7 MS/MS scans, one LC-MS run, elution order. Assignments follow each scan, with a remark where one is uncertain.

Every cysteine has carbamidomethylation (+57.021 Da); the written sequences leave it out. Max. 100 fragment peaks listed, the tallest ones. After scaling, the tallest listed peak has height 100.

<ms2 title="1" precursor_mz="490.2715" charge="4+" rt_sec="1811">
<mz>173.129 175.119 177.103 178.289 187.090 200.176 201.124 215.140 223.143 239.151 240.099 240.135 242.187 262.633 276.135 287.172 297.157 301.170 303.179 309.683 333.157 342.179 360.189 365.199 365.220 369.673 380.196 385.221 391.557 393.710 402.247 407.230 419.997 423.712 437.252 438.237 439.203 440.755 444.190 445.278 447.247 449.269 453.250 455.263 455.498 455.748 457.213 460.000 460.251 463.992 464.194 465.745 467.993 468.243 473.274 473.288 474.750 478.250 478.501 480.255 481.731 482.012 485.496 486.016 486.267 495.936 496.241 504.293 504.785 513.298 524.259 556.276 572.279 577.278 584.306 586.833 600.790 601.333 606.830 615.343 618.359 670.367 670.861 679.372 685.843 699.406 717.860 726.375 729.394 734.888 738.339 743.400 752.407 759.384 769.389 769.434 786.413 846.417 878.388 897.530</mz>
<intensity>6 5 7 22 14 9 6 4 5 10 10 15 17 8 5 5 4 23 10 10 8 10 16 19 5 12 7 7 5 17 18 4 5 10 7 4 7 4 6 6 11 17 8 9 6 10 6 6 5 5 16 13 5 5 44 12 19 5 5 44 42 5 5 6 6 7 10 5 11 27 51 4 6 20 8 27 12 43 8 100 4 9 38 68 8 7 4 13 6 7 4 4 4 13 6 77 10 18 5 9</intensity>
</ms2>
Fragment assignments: y11^2 at 615.343; y7 at 769.434; b13^2 at 679.372; b5 at 473.274; b6 at 601.333; b13-NH3^2 at 670.861; y10^2 at 586.833; y9^2 at 513.298; b6^2 at 301.170; b7^2 at 365.199; y3 at 402.247; y8^2 at 449.269; b8^2 at 393.710; b4 at 360.189; y4 at 473.288; y9-NH3^2 at 504.785; b4-H2O at 342.179; b8 at 786.413; y2 at 303.179; y8 at 897.530; b5-H2O at 455.263; b13-H2O^2 at 670.367; internal QGF at 333.157; y11-NH3^2 at 606.830; b13^3 at 453.250; b6-NH3 at 584.306; b14^3 at 495.936; b14-NH3^2 at 734.888; y7^2 at 385.221; prec-NH3^4 iso1 at 486.267; prec-NH3^4 at 486.016; b7 at 729.394; internal SL at 201.124; internal SL-CO at 173.129; a5 at 445.278; b8-NH3 at 769.389; internal FQ at 276.135; y10^3 at 391.557; y8-NH3^2 at 440.755; internal PAQ at 297.157; y7-NH3 at 752.407; b14^2 at 743.400
Likeliest peptide: KGSSLQQGFQKPAQAVNR[Methyl] (favoured)

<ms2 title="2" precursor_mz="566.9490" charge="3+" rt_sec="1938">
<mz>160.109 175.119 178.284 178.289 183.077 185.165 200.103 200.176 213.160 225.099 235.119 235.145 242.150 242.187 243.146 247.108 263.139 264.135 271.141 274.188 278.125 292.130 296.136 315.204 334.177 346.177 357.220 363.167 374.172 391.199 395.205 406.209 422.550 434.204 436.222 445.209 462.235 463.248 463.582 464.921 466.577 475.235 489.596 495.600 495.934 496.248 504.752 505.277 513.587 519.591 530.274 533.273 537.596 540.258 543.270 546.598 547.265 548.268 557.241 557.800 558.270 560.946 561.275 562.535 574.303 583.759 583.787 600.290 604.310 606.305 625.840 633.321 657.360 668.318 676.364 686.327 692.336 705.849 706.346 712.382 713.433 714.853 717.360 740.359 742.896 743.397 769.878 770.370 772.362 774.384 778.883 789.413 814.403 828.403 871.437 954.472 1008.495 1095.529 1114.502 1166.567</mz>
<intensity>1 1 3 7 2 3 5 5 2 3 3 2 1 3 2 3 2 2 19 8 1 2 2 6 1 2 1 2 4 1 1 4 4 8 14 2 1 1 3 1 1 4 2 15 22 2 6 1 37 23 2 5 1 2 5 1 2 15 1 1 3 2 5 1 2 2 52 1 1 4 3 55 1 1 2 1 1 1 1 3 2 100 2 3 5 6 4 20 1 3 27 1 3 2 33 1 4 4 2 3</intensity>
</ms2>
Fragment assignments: y13^2 at 714.853; y12^2 at 633.321; y11^2 at 583.787; y8 at 871.437; y14^2 at 778.883; y14^3 at 519.591; y14-NH3^2 at 770.370; b3 at 271.141; y10^2 at 548.268; y8^2 at 436.222; b4 at 434.204; y3 at 315.204; y9^2 at 504.752; prec-NH3^3 at 561.275; y15^3 at 543.270; b5 at 533.273; internal AQ at 200.103; y14-H2O^2 at 769.878; a4 at 406.209; y4 at 475.235; y10 at 1095.529; y9 at 1008.495; y11 at 1166.567; y15^2 at 814.403; internal HP at 235.119; y7 at 774.384; internal SH at 225.099; internal QY-CO at 264.135; internal ASH at 296.136; internal YV at 263.139; b8 at 828.403; prec-H2O^3 at 560.946; y6 at 717.360; internal QY at 292.130; a3 at 243.146; internal YV-CO at 235.145; y5 at 574.303; internal AQY at 363.167; internal QYV at 391.199; internal VASH at 395.205; b6 at 604.310; internal AQYV at 462.235; internal ASH-H2O at 278.125; internal PGE[Methyl]VC at 557.241; internal YVA at 334.177; y13-NH3^2 at 706.346; y13-H2O^2 at 705.849; a5 at 505.277
Likeliest peptide: AAQYVASHPGE[Methyl]VCPAK (probable)
Mods: methylation on E11

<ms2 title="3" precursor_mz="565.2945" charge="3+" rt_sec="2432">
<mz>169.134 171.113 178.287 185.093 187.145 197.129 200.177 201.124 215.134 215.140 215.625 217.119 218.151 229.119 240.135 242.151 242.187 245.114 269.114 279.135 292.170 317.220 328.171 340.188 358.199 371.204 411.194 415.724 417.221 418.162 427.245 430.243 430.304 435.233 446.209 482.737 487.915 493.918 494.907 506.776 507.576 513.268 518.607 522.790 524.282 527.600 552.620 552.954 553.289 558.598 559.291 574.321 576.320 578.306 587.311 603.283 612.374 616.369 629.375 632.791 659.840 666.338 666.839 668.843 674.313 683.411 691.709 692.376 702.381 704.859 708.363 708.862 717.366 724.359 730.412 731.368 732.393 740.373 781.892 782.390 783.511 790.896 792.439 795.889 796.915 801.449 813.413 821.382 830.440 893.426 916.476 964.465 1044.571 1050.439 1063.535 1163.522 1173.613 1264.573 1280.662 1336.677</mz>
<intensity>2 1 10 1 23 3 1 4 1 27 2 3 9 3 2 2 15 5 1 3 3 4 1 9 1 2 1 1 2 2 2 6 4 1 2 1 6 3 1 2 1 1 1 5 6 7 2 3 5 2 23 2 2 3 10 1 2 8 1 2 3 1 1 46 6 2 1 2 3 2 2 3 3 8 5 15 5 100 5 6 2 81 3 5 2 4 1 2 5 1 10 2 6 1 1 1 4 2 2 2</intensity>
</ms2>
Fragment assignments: y13^2 at 740.373; y14^2 at 790.896; y12^2 at 668.843; b2 at 215.140; prec-H2O^3 at 559.291; a2 at 187.145; y13-H2O^2 at 731.368; y11^2 at 587.311; y9 at 916.476; b3-H2O at 340.188; y2 at 218.151; y6 at 616.369; y14^3 at 527.600; y10 at 1044.571; y14-NH3^2 at 782.390; y10^2 at 522.790; internal TE[Methyl] at 245.114; y14-H2O^2 at 781.892; y7 at 730.412; y4 at 430.304; y8 at 801.449; y11 at 1173.613; y3 at 317.220; y2-NH3 at 201.124; y11-H2O^2 at 578.306; internal TE[Methyl]-CO at 217.119; y13^3 at 493.918; b2-H2O at 197.129; y12-H2O^2 at 659.840; y12 at 1336.677; b8 at 964.465; b11^2 at 632.791; b11 at 1264.573; internal VA at 171.113; b7 at 893.426; b8^2 at 482.737; b3 at 358.199
Likeliest peptide: ITE[Methyl]YEKDANGELVAK (probable)
Mods: methylation on E3

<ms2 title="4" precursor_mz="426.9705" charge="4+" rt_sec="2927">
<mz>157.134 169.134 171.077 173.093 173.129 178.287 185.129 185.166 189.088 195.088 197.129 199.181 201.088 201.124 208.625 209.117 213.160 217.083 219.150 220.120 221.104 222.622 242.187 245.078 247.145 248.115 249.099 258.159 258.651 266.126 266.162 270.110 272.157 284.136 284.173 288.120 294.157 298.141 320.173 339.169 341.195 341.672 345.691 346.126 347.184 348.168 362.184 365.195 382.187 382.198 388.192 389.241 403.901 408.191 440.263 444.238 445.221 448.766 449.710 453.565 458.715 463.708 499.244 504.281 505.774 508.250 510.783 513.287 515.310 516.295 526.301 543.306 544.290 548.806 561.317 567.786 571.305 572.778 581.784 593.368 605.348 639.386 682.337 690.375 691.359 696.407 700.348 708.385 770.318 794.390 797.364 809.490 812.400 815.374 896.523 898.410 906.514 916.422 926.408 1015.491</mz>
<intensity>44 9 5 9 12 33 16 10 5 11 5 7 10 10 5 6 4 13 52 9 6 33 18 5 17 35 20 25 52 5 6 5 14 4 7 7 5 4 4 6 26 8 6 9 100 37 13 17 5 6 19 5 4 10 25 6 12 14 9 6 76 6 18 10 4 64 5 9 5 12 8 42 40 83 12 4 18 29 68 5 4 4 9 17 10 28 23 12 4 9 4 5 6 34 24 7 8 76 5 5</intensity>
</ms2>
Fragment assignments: none made
Likeliest peptide: unidentified

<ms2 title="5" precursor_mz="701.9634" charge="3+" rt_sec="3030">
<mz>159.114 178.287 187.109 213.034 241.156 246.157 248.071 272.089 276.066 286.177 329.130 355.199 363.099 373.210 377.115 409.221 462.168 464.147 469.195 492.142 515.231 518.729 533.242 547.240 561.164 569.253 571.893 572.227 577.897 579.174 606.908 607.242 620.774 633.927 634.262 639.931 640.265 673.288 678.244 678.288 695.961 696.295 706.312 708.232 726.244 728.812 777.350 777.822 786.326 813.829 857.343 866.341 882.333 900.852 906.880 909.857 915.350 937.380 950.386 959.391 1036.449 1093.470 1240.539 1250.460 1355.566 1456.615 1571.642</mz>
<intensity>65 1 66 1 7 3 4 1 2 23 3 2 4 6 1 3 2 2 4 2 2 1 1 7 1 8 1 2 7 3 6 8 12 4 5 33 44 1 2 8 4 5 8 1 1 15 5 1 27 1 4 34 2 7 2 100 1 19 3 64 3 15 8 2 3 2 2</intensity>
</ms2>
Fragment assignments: y15^2 at 909.857; b2 at 187.109; a2 at 159.114; y16^2 at 959.391; y16^3 iso1 at 640.265; y14^2 at 866.341; y16^3 at 639.931; y13^2 at 786.326; b3 at 286.177; y7 at 937.380; y12^2 at 728.812; y9 at 1093.470; y10^2 at 620.774; y4 at 569.253; y10 at 1240.539; y15^3 iso1 at 607.242; y5 at 706.312; y11^2 at 678.288; y15-H2O^2 at 900.852; y9^2 at 547.240; y15^3 at 606.908; b4 at 373.210; y6 at 777.350; prec-NH3^3 at 696.295; internal SC at 248.071; y14-H2O^2 at 857.343; y7^2 at 469.195; prec-H2O^3 at 695.961; internal SCD at 363.099; y8 at 1036.449; y11 at 1355.566; y2 at 246.157; y3 at 409.221; y16-H2O^2 at 950.386; internal CDTD at 492.142; internal CD at 276.066; b4-H2O at 355.199; y12 at 1456.615; internal VSCD at 462.168; y13 at 1571.642; b5-H2O at 515.231; internal SCDT at 464.147; internal CDT at 377.115; y8^2 at 518.729; b5 at 533.242
Likeliest peptide: SVVSCDTDFGVCAHCYGR[Methyl] (probable)
Mods: methylation on R18

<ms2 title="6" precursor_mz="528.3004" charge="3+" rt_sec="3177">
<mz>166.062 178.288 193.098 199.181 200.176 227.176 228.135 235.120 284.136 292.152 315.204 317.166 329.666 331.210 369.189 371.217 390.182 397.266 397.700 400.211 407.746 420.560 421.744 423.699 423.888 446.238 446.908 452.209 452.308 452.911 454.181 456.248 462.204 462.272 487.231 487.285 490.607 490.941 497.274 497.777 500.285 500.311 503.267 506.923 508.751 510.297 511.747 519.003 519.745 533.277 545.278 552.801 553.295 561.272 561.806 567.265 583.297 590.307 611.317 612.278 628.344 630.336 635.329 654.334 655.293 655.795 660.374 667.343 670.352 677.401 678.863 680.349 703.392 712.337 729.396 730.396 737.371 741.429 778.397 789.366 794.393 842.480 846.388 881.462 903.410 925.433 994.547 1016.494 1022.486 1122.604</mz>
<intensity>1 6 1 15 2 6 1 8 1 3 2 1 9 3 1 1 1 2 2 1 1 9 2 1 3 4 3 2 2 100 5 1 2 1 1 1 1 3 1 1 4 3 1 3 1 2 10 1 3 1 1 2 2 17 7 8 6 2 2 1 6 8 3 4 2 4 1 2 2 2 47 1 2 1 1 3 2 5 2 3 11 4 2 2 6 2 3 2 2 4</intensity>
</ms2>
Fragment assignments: y12^3 at 452.911; y12^2 at 678.863; a2 at 199.181; y11^3 at 420.560; y11^2 at 630.336; y10^2 at 561.806; y5 at 583.297; b2 at 227.176; y6 at 654.334; y10 at 1122.604; y4 at 446.238; y5^2 at 292.152; y3 at 331.210; y9 at 994.547; y10-H2O^2 at 552.801; y10-NH3^2 at 553.295; y8 at 881.462; internal PHQLN at 590.307; internal PHQLNI at 703.392; y12-NH3^2 at 670.352; y9^2 at 497.777; y13^3 at 490.607
Likeliest peptide: LIPHQLNIAHDVGR (secure)
Mods: none

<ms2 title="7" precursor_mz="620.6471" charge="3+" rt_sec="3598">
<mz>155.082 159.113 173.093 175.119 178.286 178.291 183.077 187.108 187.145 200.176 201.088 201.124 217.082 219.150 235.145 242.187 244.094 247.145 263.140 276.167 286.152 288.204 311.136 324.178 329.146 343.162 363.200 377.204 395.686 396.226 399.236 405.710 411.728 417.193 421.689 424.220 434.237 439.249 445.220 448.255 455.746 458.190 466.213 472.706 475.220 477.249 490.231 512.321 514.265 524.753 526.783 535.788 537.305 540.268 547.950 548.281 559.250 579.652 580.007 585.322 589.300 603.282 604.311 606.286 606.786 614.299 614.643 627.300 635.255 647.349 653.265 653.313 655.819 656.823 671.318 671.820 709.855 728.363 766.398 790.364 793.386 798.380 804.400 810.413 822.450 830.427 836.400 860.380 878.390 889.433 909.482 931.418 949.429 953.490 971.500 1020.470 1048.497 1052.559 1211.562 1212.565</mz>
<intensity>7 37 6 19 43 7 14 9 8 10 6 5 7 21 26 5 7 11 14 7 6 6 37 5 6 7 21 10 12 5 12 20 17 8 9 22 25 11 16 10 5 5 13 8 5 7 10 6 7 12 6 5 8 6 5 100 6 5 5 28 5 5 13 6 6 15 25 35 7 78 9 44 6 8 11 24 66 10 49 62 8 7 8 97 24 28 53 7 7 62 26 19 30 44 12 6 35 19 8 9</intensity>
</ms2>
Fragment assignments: y5 at 548.281; y7 at 810.413; y6 at 647.349; b10 at 1048.497; b9 at 949.429; y8 at 909.482; y4 at 434.237; y3 at 363.200; a2 at 219.150; y7^2 at 405.710; y1 at 175.119; b9-H2O at 931.418; prec-NH3^3 at 614.299; b2 at 247.145; b4 at 490.231; b11 iso1 at 1212.565; y7-NH3 at 793.386; b11 at 1211.562; b8-H2O at 860.380; internal VNE at 343.162; y2 at 276.167; b8 at 878.390; b5 at 589.300; internal NEVD at 458.190; y6^2 at 324.178
Likeliest peptide: FVNEVDSSAVYVNASTR with an M+2 precursor (probable)
Mods: none

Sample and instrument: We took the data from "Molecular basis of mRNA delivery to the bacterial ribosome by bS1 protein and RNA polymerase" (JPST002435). The sample material stems from Escherichia coli. Sample conditions: fraction: peptide SEC fraction 10. Proteins were subjected to digestion with trypsin. Fragment spectra were generated by HCD and measured on Orbitrap Fusion Lumos.